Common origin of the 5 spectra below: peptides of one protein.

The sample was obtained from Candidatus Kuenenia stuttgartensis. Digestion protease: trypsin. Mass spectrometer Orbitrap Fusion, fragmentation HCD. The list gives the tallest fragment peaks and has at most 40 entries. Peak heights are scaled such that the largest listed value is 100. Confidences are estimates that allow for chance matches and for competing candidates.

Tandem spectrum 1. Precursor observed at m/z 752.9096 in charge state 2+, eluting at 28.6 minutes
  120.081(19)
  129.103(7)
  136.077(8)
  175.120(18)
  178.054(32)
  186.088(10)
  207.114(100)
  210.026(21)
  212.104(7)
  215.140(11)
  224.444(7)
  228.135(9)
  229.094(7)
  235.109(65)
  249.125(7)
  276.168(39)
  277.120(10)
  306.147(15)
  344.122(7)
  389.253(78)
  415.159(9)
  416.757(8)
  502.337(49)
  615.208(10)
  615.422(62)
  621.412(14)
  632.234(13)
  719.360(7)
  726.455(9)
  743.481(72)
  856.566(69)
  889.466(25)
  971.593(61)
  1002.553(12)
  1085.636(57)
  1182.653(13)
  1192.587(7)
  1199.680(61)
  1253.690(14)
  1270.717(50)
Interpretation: SFANNDLQLIITR
ID confidence: 99%
Also possible: none
Ions assigned: {"y1": 175.120, "y2": 276.168, "y3": 389.253, "y4": 502.337, "y5": 615.422, "y6": 743.481, "y7": 856.566, "y8": 971.593, "y9": 1085.636, "y10": 1199.680, "y11": 1270.717, "b2": 235.109, "b3": 306.147, "y6-17": 726.455, "y10-17": 1182.653, "y11-17": 1253.690, "b6-17": 632.234, "a2": 207.114, "AN internal": 186.088, "IT internal": 215.140, "NN internal": 229.094, "NND internal": 344.122, "ANND internal": 415.159, "Imm-F": 120.081}

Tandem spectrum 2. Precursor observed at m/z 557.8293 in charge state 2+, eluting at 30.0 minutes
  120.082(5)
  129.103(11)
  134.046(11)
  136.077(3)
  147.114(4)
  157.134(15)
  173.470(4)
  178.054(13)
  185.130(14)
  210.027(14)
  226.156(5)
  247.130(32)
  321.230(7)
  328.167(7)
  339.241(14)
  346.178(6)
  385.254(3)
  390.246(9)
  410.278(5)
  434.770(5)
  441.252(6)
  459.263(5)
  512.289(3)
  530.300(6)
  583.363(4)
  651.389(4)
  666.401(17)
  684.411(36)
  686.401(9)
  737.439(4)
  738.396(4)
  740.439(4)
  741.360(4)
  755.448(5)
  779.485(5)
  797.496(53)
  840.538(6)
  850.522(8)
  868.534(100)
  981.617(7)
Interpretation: KPLPFTIALD
ID confidence: 99%
Also possible: none
Ions assigned: {"y1": 134.046, "y2": 247.130, "b2": 226.156, "b3": 339.241, "b5": 583.363, "b6": 684.411, "b7": 797.496, "b8": 868.534, "b8^2": 434.770, "b9": 981.617, "b3-18": 321.230, "b6-18": 666.401, "b7-18": 779.485, "b7-18^2": 390.246, "b8-18": 850.522, "a8": 840.538, "IA-28 internal": 157.134, "IA internal": 185.130, "PFT-18 internal": 328.167, "PFT internal": 346.178, "LPFT internal": 459.263, "PFTIA internal": 530.300, "Imm-F": 120.082}

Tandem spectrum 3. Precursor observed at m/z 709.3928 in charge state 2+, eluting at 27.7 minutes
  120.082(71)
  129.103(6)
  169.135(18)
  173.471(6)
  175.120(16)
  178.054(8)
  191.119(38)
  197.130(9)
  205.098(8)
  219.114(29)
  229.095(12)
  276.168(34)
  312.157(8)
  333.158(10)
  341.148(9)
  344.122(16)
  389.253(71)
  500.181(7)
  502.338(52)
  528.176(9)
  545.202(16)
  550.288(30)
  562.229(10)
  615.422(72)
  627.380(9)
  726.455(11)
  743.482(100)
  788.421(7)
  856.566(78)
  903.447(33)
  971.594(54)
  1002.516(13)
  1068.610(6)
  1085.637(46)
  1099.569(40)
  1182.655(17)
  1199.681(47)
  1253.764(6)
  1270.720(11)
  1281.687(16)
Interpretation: FANNDLQLIITR
ID confidence: 99%
Also possible: none
Ions assigned: {"y1": 175.120, "y2": 276.168, "y3": 389.253, "y4": 502.338, "y5": 615.422, "y6": 743.482, "y7": 856.566, "y8": 971.594, "y9": 1085.637, "y10": 1199.681, "y11": 1270.720, "b2": 219.114, "b3": 333.158, "b5": 562.229, "y6-17": 726.455, "y9-17": 1068.610, "y10-17": 1182.655, "b5-17": 545.202, "a2": 191.119, "NN internal": 229.095, "NND internal": 344.122, "Imm-F": 120.082}

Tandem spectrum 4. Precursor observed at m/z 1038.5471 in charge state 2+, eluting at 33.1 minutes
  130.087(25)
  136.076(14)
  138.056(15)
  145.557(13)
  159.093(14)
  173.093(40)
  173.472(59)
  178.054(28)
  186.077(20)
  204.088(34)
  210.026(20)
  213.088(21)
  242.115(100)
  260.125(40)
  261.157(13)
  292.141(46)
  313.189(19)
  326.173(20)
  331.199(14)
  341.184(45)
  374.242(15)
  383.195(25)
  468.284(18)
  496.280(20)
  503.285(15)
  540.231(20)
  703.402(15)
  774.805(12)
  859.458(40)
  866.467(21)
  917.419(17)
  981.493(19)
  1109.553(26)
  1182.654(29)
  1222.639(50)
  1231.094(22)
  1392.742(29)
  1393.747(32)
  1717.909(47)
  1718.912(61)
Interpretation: TASVPDLGILQDYSLELNK
ID confidence: 99%
Also possible: none
Ions assigned: {"y2": 261.157, "y3": 374.242, "y4": 503.285, "y6": 703.402, "y7": 866.467, "y8": 981.493, "y9": 1109.553, "y10": 1222.639, "y12": 1392.742, "y15": 1717.909, "y15^2": 859.458, "b2": 173.093, "b3": 260.125, "y1-17": 130.087, "b3-18": 242.115, "b4-18": 341.184, "PD internal": 213.088, "PDL internal": 326.173, "PDLG internal": 383.195, "PDLGI internal": 496.280, "Imm-Y": 136.076, "y12 13C": 1393.747, "y15 13C": 1718.912}

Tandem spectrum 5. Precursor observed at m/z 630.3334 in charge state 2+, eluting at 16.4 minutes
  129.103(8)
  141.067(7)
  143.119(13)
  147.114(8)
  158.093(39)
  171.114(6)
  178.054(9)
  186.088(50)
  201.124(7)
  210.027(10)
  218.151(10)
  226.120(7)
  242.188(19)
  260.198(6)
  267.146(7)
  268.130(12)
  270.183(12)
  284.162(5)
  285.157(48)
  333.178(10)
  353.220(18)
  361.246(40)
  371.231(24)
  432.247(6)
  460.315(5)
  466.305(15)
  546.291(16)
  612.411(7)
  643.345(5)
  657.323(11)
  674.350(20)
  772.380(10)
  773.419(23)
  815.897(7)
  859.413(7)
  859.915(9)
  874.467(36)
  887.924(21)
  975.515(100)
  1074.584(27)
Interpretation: NAVTTVQNVDAK
ID confidence: 99%
Also possible: none
Ions assigned: {"y1": 147.114, "y2": 218.151, "y3": 333.178, "y4": 432.247, "y5": 546.291, "y6": 674.350, "y7": 773.419, "y8": 874.467, "y9": 975.515, "y10": 1074.584, "b2": 186.088, "b3": 285.157, "y1-18": 129.103, "y2-17": 201.124, "y6-17": 657.323, "b3-18": 267.146, "b3-17": 268.130, "a2": 158.093, "AV-28 internal": 143.119, "AV internal": 171.114}

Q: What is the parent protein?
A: Similar to ResB-like c-type cytochrome synthesis protein (resB, Q1PZJ2, Kuenenia stuttgartiensis).

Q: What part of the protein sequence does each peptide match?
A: KPLPFTIALD (181-190), NAVTTVQNVDAK (306-317), TASVPDLGILQDYSLELNK (319-337), SFANNDLQLIITR (456-468), FANNDLQLIITR (457-468).

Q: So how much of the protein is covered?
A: Coverage by residue: 54 of 629 (9%).